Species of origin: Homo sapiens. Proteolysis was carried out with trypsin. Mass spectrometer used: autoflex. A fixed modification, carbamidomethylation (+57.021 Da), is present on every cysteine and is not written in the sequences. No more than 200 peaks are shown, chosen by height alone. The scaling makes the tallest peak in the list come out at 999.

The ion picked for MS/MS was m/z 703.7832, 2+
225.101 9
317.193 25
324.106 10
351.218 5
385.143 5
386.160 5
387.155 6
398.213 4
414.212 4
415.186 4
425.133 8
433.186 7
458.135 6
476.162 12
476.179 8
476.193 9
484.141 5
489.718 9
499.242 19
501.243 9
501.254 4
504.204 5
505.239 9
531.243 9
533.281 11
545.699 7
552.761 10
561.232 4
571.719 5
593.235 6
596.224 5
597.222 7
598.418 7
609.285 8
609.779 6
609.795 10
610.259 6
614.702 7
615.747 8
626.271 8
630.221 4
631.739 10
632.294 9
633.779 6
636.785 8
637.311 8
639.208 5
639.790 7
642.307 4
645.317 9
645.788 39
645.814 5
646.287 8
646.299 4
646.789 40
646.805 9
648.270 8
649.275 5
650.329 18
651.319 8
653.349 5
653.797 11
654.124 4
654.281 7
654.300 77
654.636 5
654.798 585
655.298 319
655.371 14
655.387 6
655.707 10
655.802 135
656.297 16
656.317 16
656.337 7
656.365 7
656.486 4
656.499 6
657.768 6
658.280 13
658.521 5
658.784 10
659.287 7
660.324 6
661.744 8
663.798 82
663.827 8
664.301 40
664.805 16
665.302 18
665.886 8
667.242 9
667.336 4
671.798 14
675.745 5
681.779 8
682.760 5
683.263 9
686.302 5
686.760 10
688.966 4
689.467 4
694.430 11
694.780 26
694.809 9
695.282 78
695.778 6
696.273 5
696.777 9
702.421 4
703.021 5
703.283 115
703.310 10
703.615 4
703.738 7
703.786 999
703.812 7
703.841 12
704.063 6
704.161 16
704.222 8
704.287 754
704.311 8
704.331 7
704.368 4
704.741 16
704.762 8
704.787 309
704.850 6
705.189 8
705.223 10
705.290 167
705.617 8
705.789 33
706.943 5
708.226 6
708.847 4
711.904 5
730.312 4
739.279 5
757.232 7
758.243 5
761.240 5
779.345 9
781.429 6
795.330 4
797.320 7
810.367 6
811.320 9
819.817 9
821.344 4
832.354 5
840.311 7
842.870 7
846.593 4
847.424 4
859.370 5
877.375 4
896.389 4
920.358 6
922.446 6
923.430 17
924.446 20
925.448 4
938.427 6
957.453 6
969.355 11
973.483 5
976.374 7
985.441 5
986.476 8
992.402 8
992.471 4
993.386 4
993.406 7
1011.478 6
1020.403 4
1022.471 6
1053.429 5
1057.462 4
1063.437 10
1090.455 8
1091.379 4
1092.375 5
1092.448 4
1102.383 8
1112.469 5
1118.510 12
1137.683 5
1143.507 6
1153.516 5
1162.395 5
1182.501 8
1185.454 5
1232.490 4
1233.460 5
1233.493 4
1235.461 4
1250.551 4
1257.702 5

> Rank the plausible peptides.
RCS(+79.97)LCAFDAAR
Probability correct: 99%

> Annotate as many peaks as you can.
317.193 (y3) | 386.160 (b3-H3PO4) | 414.212 (y4-H2O) | 484.141 (b3) | 499.242 (b4-H3PO4) | 545.699 (b8²⁺) | 597.222 (b4) | 650.329 (y6) | 654.798 (precursor-H3PO4²⁺) | 655.298 (precursor-H3PO4²⁺ 13C) | 694.780 (precursor-H2O²⁺) | 695.282 (precursor-NH3²⁺) | 695.778 (precursor-NH3²⁺ 13C) | 696.273 (precursor-NH3²⁺ 13C2) | 730.312 (b6-H3PO4) | 810.367 (y7) | 877.375 (b7-H3PO4) | 923.430 (y8) | 992.402 (b8-H3PO4) | 992.471 (y9-H3PO4) | 993.406 (b8-H3PO4 13C) | 1063.437 (b9-H3PO4) | 1090.455 (y9) | 1233.460 (y10-NH3)

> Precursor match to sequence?
Since the calculated m/z is 703.7889, the error works out to -8.1 ppm.

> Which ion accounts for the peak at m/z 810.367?
The ion observed at m/z 810.367 is y7. It represents the last 7 residues (CAFDAAR), charge 1+.

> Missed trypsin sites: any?
1, on the C-terminal side of R1.

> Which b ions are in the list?
b3, b4 and b8.